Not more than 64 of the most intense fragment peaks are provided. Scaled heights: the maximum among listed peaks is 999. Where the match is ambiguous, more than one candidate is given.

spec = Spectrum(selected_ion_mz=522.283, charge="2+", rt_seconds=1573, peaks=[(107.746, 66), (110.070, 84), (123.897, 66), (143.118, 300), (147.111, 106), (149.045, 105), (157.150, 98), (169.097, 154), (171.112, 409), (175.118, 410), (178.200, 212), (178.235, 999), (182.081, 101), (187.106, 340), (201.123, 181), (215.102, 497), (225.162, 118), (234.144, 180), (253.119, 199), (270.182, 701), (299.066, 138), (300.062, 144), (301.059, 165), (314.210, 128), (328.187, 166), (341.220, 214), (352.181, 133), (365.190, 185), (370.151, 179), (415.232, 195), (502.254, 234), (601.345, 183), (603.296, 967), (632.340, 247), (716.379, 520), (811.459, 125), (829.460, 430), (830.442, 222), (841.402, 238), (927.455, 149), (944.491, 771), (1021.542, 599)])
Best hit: VDLITHMSK [99%]
Modified residues: none; Chemical formula: C45H78N12O14S; Theoretical neutral mass: 1042.5481 Da; Intensity explained: 42%; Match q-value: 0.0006; Precursor neutral mass: 1042.551 Da
Peak identities: y5 (603.296) | y8 (944.491) | y6 (716.379) | b2 (215.102) | y7 (829.460) | a2 (187.106) | y4 (502.254) | y7(2+) (415.232) | y3 (365.190) | y2 (234.144) | b3 (328.187) | y8-NH3 (927.455) | y7-H2O (811.459) | y1 (147.111) | immonium H (110.070)

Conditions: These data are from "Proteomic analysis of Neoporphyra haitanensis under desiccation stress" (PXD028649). Biological source: Pyropia haitanensis. The proteins were cleaved with trypsin. The instrument was Orbitrap Fusion Lumos, and the fragmentation method was HCD.